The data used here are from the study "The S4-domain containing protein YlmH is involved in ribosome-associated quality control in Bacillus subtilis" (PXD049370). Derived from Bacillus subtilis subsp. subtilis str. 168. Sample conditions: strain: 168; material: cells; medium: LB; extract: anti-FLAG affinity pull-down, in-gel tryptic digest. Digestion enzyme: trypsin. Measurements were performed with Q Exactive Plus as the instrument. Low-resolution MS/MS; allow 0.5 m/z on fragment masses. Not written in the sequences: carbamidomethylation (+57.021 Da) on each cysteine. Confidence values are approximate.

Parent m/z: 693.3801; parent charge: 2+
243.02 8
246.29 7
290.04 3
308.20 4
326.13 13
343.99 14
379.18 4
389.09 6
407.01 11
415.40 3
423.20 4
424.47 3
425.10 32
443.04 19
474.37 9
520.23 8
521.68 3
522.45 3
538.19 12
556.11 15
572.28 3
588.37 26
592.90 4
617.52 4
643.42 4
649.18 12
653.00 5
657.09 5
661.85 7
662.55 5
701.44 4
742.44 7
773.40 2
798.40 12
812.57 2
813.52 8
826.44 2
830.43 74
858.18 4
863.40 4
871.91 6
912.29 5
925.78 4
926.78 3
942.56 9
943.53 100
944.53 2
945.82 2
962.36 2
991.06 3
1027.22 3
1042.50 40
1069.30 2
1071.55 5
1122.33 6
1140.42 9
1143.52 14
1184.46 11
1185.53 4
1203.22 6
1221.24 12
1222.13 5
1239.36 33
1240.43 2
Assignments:
y4: 474.37
y5 +N: 588.37
y6 +L: 701.44
y7 +E: 830.43
y8 +L: 943.53
y9 +V: 1042.50
y9²⁺: 521.68
y10 +T: 1143.52
y10²⁺: 572.28
b2 +(ac)-EA: 243.02
b3 +T: 343.99
b4 +V: 443.04
b5 +L: 556.11
b7 +EL: 798.40
b8 +N: 912.29
b9 +D: 1027.22
b10 +L: 1140.42
b11 +V: 1239.36
b3-H2O: 326.13
b4-H2O: 425.10
b5-H2O: 538.19
b10-H2O: 1122.33
y8 iso1: 944.53
b11 iso1: 1240.43
ID: (ac)-EATVLELNDLVK
How sure: fairly confident
Other candidates: none
Molecular formula: C61H104N14O22; Intensity explained: 69%; Species: Bacillus subtilis; Stretches of unproven order: E1-A2